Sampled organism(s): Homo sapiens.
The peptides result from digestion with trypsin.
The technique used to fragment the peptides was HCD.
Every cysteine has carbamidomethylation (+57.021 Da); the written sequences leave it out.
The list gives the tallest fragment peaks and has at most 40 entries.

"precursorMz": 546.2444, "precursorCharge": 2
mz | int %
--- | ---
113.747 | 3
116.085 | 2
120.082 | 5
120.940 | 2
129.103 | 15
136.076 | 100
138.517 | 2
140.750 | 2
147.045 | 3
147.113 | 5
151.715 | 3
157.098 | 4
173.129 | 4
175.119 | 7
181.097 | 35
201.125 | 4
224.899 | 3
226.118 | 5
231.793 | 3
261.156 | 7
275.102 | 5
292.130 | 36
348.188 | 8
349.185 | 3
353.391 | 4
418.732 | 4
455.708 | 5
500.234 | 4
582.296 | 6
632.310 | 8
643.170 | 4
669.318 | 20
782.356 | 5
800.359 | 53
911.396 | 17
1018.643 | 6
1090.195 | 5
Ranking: {"YQMSSFSNK": 0.99}
Monoisotopic mass: 1090.4753 Da; Cleavages seen: 5 of 8; From protein: Coiled-coil domain-containing protein 18 (CCDC18, Q5T9S5); Position in protein: 418-426; Measured neutral mass: 1090.474 Da; Order not shown by the fragments: Y1-Q2, S4-F6
Fragment matches: {"imm F": 120.082, "y1-18": 129.103, "imm Y": 136.076, "y1": 147.113, "y2": 261.156, "b2-17": 275.102, "b2": 292.130, "y3": 348.188, "y8-18^2": 455.708, "y6": 669.318, "y7-18": 782.356, "y7": 800.359, "y8-17": 911.396}